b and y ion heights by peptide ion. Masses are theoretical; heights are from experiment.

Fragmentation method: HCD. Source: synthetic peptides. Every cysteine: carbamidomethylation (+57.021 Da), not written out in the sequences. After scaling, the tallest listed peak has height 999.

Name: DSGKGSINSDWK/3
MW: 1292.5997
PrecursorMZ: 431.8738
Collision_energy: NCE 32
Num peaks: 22
147.113 230 y1
203.066 190 b2
266.622 10 b6++
268.129 10 y4++
325.151 10 y5++
333.192 999 y2
388.183 30 b4
445.204 60 b5
448.219 140 y3
517.767 30 y9++
532.236 440 b6
535.251 370 y4
546.278 60 y10++
574.254 20 b11++
589.794 30 y11++
645.320 90 b7
649.294 390 y5
759.363 50 b8
762.378 30 y6
846.395 20 b9
849.410 30 y7
906.432 170 y8

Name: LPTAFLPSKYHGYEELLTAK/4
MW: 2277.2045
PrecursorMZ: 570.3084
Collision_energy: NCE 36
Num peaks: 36
147.113 450 y1
211.144 180 b2
218.150 480 y2
312.192 40 b3
319.198 679 y3
383.229 150 b4
432.282 330 y4
438.240 20 b12+++
530.297 350 b5
545.366 230 y5
545.951 230 y14+++
578.623 20 b15+++
580.801 190 y10++
583.645 20 y15+++
643.381 30 b6
662.333 90 y11++
674.408 180 y6
690.030 20 y18+++
722.381 30 y19+++
726.380 170 y12++
769.896 280 y13++
802.909 20 b14++
803.451 190 y7
818.422 999 y14++
867.430 60 b15++
874.965 120 y15++
948.499 60 y16++
966.514 80 y8
984.017 50 y17++
1023.536 340 y9
1034.541 60 y18++
1160.595 250 y10
1323.658 130 y11
1451.753 20 y12
1538.785 20 y13
1635.838 60 y14

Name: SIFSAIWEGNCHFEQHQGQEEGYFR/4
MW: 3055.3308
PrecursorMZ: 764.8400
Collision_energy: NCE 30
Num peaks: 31
175.119 166 y1
201.123 954 b2
322.187 30 y2
348.192 212 b3
485.251 30 y3
506.261 45 b5
542.272 257 y4
625.781 212 y10++
671.315 227 y5
689.810 91 y11++
708.298 242 y17+++
751.312 182 y18+++
800.357 197 y6
813.338 999 y19+++
827.866 182 y13++
851.033 288 y20+++
874.712 106 y21+++
896.395 318 y14++
903.723 121 y22+++
928.416 106 y7
952.745 121 y23+++
976.411 121 y15++
985.437 757 y8
1033.432 106 y16++
1061.943 923 y17++
1113.496 379 y9
1126.464 681 y18++
1219.504 802 y19++
1250.555 182 y10
1276.046 45 y20++
1507.656 45 y12